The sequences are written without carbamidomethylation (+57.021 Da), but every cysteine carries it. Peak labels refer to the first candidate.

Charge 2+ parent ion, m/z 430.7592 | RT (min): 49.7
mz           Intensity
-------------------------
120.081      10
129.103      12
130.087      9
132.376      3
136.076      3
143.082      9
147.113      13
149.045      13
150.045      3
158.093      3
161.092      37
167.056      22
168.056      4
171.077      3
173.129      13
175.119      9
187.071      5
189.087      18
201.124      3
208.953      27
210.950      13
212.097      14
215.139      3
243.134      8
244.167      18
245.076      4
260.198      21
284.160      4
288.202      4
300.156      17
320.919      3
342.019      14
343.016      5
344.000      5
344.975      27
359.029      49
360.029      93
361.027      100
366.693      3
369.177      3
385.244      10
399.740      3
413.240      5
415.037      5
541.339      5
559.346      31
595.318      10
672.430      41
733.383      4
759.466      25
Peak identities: [(129.103, "y1-18"), (130.087, "y1-17"), (147.113, "y1"), (161.092, "a2"), (171.077, "b2-18"), (189.087, "b2"), (260.198, "y2"), (284.160, "b3-18"), (300.156, "internal LEG"), (413.240, "internal LEGL"), (541.339, "y5-18"), (559.346, "y5"), (672.430, "y6"), (759.466, "y7")]
ID: TSLEGLLK
Certainty: very high, 99%
Mods: none
Precursor error: +2.7 ppm
Source protein: SIS domain protein (BruAb2_0518, Q578J7)
Protein's organism: Brucella abortus
Precursor neutral mass: 859.504 Da
Order not shown by the fragments: E4-L6

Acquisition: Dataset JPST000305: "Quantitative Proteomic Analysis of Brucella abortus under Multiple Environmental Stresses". Source species: Brucella abortus. Brucella abortus was exposed for 3 h to seven single stresses (serum, nutrient starvation, acid/heat/salt/osmotic, peroxide/nitric oxide, oxygen deficiency, iron limitation, polymyxin B) and a combined multi-stress, then compared with a control grown in tryptic soy broth. Label-free proteomics quantified the proteome changes, with two biological and two technical replicates per condition. Recorded for this sample: strain: 104-M; material: cells. Digestion protease: trypsin. Instrument of acquisition: Q Exactive.